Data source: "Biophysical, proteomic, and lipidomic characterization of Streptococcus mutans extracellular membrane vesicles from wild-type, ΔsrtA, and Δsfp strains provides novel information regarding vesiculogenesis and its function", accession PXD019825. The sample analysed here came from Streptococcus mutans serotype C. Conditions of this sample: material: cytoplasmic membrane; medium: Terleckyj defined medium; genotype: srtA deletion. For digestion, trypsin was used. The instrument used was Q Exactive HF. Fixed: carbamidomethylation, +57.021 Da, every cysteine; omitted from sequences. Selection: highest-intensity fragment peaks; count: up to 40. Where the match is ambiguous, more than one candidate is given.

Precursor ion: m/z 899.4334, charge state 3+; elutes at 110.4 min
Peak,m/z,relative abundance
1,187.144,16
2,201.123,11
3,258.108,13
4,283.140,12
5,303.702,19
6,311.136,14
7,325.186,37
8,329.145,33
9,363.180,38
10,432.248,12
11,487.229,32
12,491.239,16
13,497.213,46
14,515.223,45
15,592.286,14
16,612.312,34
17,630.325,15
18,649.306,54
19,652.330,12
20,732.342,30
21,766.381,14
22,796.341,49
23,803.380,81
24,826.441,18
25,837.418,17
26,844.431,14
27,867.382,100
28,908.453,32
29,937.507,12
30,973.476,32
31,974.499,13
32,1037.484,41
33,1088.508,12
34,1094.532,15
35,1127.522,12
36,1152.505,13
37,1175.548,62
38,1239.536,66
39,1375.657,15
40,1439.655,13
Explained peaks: y3 +GMR (363.180); y4 +Q (491.239); y5 +T (592.286); y6 +G (649.306); y7 +M[Oxidation] (796.341); y8 +A (867.382); y10 +GI (1037.484); y11 +D (1152.505); y12 +S (1239.536); y14 +TV (1439.655); b3 +EAG (258.108); b4 +A (329.145); b5 +W (515.223); y7-CH4SO (732.342); y8-CH4SO (803.380); y11-CH4SO (1088.508); y12-CH4SO (1175.548); y14-CH4SO (1375.657); b4-H2O (311.136); b5-H2O (497.213); b11-NH3 (1127.522); a5 (487.229); int(TV) (201.123); int(PVQ) (325.186); int(PVQFGT) (630.325)
Peptide call: EAGAWPVQFGTITVSDGIAM[Oxidation]GTQGMR
Conf.: firm
PTMs: oxidation on M20; Theoretical neutral mass: 2695.2734 Da; Backbone bonds with an ion: 13 of 25; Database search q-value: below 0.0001; Taxon: Streptococcus mutans; Precursor neutral mass: 2695.278 Da; Order not shown by the fragments: E1-G3, P6-I12, T13-V14, G17-I18, G24-R26